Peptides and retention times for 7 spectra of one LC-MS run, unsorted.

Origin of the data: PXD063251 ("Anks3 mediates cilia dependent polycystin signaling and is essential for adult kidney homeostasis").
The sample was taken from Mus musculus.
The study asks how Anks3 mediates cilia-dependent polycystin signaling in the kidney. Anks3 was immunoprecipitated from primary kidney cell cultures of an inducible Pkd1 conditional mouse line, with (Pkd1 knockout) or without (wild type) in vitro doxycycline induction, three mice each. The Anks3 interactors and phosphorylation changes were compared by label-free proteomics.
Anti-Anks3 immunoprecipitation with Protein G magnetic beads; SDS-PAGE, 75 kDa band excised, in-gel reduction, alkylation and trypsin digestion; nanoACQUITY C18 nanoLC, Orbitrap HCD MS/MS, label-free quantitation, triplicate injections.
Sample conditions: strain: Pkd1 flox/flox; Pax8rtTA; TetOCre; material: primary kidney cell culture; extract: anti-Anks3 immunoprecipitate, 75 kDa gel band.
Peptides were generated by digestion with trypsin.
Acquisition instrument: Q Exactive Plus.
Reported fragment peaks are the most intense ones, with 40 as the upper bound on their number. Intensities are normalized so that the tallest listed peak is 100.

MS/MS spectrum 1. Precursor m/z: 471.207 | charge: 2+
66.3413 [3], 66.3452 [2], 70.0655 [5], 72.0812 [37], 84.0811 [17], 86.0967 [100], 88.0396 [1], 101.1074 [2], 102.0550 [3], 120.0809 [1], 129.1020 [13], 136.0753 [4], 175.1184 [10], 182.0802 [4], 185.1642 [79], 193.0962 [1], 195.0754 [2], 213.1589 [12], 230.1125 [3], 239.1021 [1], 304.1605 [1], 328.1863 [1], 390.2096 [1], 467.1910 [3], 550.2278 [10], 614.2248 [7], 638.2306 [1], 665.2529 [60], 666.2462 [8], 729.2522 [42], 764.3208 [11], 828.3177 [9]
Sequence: LVDM[+15.9949]M[+31.9898]ER, highly likely
Fragment assignments:
86.0967: imm(L/I)
185.1642: a2
665.2529: y5-CH4SO
729.2522: y5
72.0812: imm(V)
213.1589: b2
764.3208: y6-CH4SO
175.1184: y1
550.2278: y4-CH4SO
828.3177: y6
614.2248: y4
102.0550: imm(E)
467.1910: y3
88.0396: imm(D)
304.1605: y2
328.1863: b3
Elution time: 27.1 minutes

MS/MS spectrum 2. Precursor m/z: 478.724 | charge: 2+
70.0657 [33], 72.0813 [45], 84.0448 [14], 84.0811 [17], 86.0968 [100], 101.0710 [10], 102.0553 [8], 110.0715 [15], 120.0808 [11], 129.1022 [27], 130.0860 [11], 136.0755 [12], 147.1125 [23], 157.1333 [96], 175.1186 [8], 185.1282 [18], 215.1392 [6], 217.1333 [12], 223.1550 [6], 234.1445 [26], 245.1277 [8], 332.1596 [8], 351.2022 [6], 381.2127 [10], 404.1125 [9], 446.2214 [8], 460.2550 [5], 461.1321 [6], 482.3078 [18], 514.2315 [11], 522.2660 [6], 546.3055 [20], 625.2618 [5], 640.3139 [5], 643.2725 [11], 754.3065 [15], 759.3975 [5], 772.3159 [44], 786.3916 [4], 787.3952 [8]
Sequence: AIEEM[+31.9898]GFK, highly likely
Fragment assignments:
86.0968: imm(L/I)
157.1333: a2
772.3159: y6
129.1022: y1-H2O
147.1125: y1
185.1282: b2
84.0811: imm(K-NH3)
754.3065: y6-H2O
84.0448: imm(E-H2O)
120.0808: imm(F)
514.2315: y4
130.0860: y1-NH3
643.2725: y5
102.0553: imm(E)
351.2022: y3
625.2618: y5-H2O
Elution time: 47.2 minutes

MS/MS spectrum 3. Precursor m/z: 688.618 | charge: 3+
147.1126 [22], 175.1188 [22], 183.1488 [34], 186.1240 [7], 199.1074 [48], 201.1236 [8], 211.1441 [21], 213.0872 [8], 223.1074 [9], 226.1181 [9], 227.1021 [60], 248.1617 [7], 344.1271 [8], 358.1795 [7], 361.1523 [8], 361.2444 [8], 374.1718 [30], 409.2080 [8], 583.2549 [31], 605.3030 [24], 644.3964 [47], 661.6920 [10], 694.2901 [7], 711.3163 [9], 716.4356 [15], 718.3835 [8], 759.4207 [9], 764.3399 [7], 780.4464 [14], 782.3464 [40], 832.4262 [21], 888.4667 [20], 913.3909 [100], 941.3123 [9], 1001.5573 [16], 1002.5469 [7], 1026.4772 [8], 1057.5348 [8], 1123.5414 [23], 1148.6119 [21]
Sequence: ETMC[+57.0215]SSMNPIMAQC[+71.0371]FDK, highly likely
Fragment assignments:
913.3909: y7
782.3464: y6
583.2549: y4
1123.5414: y9
147.1126: y1
711.3163: y5
941.3123: b8
213.0872: b2-H2O
344.1271: b3-H2O
1026.4772: y8
409.2080: y3
694.2901: y5-NH3
764.3399: y6-H2O
Elution time: 107.7 minutes

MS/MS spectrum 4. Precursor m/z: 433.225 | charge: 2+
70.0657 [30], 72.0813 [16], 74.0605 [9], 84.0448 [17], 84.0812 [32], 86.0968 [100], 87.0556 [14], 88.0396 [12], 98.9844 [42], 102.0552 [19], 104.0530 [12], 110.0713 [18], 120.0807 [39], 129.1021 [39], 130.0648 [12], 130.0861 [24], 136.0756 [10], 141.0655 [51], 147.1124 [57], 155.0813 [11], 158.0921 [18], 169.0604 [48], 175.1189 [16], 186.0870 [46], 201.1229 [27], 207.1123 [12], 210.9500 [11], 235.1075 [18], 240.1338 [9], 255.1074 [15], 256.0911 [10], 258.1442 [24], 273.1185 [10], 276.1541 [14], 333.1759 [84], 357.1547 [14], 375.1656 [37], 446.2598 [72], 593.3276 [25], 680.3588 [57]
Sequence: ANSFLGQ[+0.9840]K, almost certain
Fragment assignments:
86.0968: imm(L/I)
333.1759: y3
446.2598: y4
147.1124: y1
680.3588: y6
169.0604: b2-NH3
186.0870: b2
120.0807: imm(F)
129.1021: y1-H2O
84.0812: imm(K-NH3)
593.3276: y5
130.0861: y1-NH3
258.1442: y2-H2O
235.1075: SF internal
158.0921: a2
255.1074: b3-H2O
87.0556: imm(N)
276.1541: y2
207.1123: SF-CO internal
256.0911: b3-NH3
273.1185: b3
Elution time: 47.0 minutes

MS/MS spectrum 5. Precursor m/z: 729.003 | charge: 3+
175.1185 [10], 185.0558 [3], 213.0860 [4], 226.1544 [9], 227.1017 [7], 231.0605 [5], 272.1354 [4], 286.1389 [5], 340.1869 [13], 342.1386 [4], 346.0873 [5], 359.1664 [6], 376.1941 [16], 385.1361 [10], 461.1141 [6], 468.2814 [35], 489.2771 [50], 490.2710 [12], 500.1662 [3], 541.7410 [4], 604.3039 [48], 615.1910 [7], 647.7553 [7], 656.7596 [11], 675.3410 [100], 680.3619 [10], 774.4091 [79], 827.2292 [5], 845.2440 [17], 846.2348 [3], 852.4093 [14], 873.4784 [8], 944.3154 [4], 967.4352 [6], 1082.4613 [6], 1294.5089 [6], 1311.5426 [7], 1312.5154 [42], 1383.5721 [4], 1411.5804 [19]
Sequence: KPELPDGDN[+0.9840]DDDVVADISNR, almost certain
Fragment assignments:
675.3410: y6
774.4091: y7
489.2771: y4
604.3039: y5
1312.5154: b12
468.2814: b4
1411.5804: b13
376.1941: y3
852.4093: b8
340.1869: PEL internal
656.7596: b12 2+
175.1185: y1
680.3619: b6
385.1361: PDGD internal
226.1544: b2
873.4784: y8
615.1910: PDGDN[+0.9840]D internal
647.7553: b12-H2O 2+
227.1017: PE internal
1294.5089: b12-H2O
359.1664: y3-NH3
1082.4613: b10
461.1141: DN[+0.9840]DD internal
967.4352: b9
286.1389: VAD internal
231.0605: DN[+0.9840] internal
346.0873: DN[+0.9840]D internal
272.1354: y2-NH3
213.0860: PD internal
Elution time: 90.3 minutes

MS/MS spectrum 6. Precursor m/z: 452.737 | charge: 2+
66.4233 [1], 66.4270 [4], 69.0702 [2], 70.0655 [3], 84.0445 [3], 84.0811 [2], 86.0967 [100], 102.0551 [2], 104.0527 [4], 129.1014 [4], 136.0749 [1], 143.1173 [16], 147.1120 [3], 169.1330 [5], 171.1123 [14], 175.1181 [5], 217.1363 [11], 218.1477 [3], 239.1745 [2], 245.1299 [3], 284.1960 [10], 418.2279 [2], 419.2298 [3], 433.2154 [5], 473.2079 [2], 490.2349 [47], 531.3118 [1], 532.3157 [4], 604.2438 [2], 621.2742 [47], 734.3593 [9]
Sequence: GLIMGGSNR, almost certain
Fragment assignments:
86.0967: imm(L/I)
621.2742: y6
490.2349: y5
143.1173: a2
171.1123: b2
217.1363: IM-CO internal
284.1960: b3
734.3593: y7
433.2154: y4
175.1181: y1
104.0527: imm(M)
245.1299: IM internal
604.2438: y6-NH3
473.2079: y5-NH3
Elution time: 47.7 minutes

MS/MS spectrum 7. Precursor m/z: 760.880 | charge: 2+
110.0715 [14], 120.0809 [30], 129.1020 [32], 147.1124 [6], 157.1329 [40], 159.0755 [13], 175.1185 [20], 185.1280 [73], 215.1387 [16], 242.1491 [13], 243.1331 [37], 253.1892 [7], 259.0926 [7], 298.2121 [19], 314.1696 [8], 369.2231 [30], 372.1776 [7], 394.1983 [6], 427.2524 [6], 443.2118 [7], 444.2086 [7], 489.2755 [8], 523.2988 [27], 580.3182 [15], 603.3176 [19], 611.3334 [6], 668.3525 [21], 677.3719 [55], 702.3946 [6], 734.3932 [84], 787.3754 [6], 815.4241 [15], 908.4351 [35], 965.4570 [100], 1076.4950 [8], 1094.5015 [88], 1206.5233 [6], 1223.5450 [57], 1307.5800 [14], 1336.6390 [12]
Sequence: LALEEGC[+71.0371]GPGPGPPR, highly likely
Fragment assignments:
965.4570: y10
1094.5015: y11
734.3932: y8
185.1280: b2
1223.5450: y12
677.3719: y7
157.1329: a2
243.1331: LE internal
908.4351: y9
369.2231: y3
523.2988: y5
175.1185: y1
298.2121: b3
215.1387: LE-CO internal
580.3182: y6
1336.6390: y13
314.1696: ALE internal
1076.4950: y11-H2O
259.0926: EE internal
443.2118: ALEE internal
372.1776: LEE internal
1206.5233: y12-NH3
427.2524: b4
Elution time: 68.1 minutes